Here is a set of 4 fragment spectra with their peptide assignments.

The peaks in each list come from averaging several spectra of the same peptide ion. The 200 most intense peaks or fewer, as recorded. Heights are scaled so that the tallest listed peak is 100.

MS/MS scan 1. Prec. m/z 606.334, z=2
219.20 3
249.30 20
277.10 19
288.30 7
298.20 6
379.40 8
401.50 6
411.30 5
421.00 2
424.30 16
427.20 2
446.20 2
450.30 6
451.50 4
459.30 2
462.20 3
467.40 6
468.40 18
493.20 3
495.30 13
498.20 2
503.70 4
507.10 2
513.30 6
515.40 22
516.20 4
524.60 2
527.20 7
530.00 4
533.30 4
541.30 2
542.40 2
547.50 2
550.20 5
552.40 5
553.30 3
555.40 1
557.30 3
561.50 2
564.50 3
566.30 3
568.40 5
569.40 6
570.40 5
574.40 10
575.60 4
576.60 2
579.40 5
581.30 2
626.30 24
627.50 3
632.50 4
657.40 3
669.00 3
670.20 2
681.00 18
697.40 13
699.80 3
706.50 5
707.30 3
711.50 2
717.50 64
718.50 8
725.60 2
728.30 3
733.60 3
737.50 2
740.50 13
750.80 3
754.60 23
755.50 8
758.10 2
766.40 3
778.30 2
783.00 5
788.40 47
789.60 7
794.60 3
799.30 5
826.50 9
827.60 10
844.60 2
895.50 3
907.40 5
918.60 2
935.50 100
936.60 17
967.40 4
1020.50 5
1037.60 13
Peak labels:
ion	m/z
a2	249.30
b2	277.10
y2	288.30
b3	424.30
a4	467.40
y8 2+	468.40
b4	495.30
y4	515.40
y5-NH3	569.40
b5	626.30
b6	697.40
y6	717.50
y6 M+1	718.50
y7	788.40
y7 M+1	789.60
b8-NH3	907.40
y8	935.50
y8 M+1	936.60
b9-NH3	1020.50
b9	1037.60
Rank 1: YLFAMANLLR
Confidence in the match: firm
Calculated mass: 1210.6533 Da

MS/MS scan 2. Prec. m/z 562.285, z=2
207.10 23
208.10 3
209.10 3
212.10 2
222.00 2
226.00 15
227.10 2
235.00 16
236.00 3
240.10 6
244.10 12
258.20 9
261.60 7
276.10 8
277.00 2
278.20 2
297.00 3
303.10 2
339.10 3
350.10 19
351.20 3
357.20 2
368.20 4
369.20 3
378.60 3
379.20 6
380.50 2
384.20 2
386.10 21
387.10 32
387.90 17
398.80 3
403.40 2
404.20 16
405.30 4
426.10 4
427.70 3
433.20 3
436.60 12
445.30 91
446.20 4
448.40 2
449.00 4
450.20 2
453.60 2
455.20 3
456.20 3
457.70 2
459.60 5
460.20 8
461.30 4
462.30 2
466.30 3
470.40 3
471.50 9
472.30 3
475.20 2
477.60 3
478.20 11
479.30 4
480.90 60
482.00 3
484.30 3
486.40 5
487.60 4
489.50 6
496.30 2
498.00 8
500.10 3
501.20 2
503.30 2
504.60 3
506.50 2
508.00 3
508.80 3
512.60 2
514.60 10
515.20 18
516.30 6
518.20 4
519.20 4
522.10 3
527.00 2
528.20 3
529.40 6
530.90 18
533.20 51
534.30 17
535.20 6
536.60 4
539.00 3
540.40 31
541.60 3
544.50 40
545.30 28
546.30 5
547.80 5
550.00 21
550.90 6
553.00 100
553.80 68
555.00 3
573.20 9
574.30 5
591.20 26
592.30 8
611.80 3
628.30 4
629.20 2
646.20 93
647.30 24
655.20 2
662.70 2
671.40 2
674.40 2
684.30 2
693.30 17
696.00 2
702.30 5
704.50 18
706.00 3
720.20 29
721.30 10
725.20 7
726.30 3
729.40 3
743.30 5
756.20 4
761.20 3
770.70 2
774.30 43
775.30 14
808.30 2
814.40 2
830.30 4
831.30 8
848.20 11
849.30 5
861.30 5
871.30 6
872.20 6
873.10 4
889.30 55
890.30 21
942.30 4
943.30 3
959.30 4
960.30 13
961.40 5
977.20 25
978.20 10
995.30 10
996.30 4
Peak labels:
ion	m/z
a2	207.10
b2	235.00
y2	276.10
b3	350.10
b3 M+1	351.20
y3-H2O	386.10
y3	404.20
y3 M+1	405.30
y7 2+	445.30
b4	478.20
b4 M+1	479.30
y8 2+	480.90
y4	533.20
y4 M+1	534.30
p-H2O 2+	553.00
b5-H2O	573.20
b5	591.20
b5 M+1	592.30
y5	646.20
y5 M+1	647.30
b6	720.20
b6 M+1	721.30
y6	774.30
y6 M+1	775.30
b7-H2O	830.30
b7-NH3	831.30
b7	848.20
b7 M+1	849.30
y7-H2O	871.30
y7	889.30
y7 M+1	890.30
b8-H2O	959.30
y8 or b8-NH3	960.30
b8	977.20
b8 M+1	978.20
Rank 1: YADKLEQEK
Confidence in the match: firm
Calculated mass: 1122.5557 Da

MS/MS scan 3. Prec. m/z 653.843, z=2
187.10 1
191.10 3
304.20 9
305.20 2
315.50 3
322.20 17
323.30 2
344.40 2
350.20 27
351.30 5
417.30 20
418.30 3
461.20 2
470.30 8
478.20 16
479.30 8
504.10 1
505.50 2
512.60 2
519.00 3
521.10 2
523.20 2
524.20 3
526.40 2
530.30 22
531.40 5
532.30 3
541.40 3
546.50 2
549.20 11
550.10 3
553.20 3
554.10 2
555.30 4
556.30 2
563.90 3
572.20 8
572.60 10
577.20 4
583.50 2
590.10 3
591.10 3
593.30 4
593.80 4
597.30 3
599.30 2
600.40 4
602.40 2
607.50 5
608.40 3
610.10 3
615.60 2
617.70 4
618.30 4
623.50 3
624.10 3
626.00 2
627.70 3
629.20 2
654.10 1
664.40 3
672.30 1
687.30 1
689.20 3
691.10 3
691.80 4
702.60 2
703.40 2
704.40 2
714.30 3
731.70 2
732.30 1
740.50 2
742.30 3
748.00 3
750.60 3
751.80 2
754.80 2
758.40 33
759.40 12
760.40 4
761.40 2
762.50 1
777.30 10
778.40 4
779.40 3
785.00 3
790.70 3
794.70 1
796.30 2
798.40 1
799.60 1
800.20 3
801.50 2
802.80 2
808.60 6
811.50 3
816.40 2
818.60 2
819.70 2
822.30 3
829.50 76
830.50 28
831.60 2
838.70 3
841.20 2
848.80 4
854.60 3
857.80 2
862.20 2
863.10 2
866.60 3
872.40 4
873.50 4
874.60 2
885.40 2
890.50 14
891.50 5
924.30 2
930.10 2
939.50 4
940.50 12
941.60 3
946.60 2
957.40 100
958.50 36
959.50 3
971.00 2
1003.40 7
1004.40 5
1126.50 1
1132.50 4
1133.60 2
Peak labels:
ion	m/z
y2	304.20
a2 or y5 2+	322.20
b2	350.20
b2 M+1	351.30
y3	417.30
y3 M+1	418.30
y8-H2O 2+	470.30
b3	478.20
y4	530.30
y4 M+1	531.40
b4	549.20
b4 M+1	550.10
y9 2+	572.60
y6	758.40
y6 M+1	759.40
b6	777.30
b6 M+1	778.40
y7-H2O	811.50
y7	829.50
y7 M+1	830.50
b7-H2O	872.40
b7	890.50
b7 M+1	891.50
y8-H2O	939.50
y8-NH3	940.50
y8-NH3 M+1	941.60
y8	957.40
y8 M+1	958.50
b9	1132.50
b9 M+1	1133.60
Rank 1: YWQADLLLER
Confidence in the match: firm
Calculated mass: 1305.6717 Da

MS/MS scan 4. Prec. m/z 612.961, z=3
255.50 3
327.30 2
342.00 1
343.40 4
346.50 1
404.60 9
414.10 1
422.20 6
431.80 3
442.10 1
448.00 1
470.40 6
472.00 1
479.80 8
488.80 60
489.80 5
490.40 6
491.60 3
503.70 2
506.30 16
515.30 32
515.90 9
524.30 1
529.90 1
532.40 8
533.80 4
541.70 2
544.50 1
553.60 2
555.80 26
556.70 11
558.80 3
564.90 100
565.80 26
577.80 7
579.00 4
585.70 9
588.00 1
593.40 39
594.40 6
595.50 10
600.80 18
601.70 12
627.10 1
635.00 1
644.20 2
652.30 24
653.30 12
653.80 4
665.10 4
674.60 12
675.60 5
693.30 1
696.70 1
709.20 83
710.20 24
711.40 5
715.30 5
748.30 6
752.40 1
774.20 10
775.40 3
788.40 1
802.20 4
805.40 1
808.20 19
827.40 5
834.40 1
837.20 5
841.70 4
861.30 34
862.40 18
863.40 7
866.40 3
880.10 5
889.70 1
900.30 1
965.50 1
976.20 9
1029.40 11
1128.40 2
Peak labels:
ion	m/z
y7 2+	404.60
b9-H2O 2+	422.20
b10 2+	479.80
y9 2+	488.80
b11-H2O 2+	506.30
b11 2+	515.30
y15 3+	515.90
b12-H2O 2+	555.80
b12 2+	564.90
b13 2+	593.40
y5	652.30
y5 M+1	653.30
b14 2+	674.60
y6	709.20
y6 M+1	710.20
b15 2+	748.30
b8	774.20
y7	808.20
y17 2+	837.20
b9	861.30
b9 M+1	862.40
y9	976.20
b11	1029.40
b12	1128.40
Rank 1: YAGRPASASPAVGYM[+15.9949]SVH
Confidence in the match: firm
Calculated mass: 1835.8625 Da

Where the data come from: The sample analysed here came from Escherichia coli. Fragmentation technique: CID. Fragment tolerance: 0.5 m/z.